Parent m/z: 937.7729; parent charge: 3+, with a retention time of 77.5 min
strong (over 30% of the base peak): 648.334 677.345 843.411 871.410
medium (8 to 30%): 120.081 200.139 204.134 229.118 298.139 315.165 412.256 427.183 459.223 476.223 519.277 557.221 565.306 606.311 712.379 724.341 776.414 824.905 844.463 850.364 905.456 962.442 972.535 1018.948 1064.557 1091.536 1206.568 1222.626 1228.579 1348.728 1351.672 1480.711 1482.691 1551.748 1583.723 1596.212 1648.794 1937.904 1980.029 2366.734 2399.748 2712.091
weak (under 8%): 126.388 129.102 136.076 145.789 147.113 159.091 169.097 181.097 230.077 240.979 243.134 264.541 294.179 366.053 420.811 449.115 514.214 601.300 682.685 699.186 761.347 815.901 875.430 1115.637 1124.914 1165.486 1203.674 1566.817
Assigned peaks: 147.113 y1, 204.134 y2, 519.277 y5, 606.311 y6, 677.345 y7, 776.414 y8, 905.456 y9, 1091.536 y10, 1206.568 y11, 1583.723 y14, 476.223 b4, 724.341 b6, 871.410 b7, 1228.579 b10, 129.102 y1-18, 315.165 y3-18, 962.442 y17-17(2+), 843.411 a7, 459.223 internal PPYT, 120.081 immonium F, 136.076 immonium Y, 159.091 immonium W
Potential peptides:
- FRGDTFFPPYTFEDWEVASSVEGK	high, 99%
Modified residues: none
Chemical formula: C132H179N29O40
Theoretical neutral mass: 2810.2864 Da
Mass error: +3.7 ppm
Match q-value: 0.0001
Observed mass: 2810.297 Da
Order not fixed by the main ion series: F1-D4, T5-F6, P8-Y10, T11-E13, S20-E22

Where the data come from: Sampled organism(s): Staphylococcus aureus. Sample details: extract: insoluble protein fraction, trypsin digest. The protease here was trypsin. Note that the instrument was Q Exactive.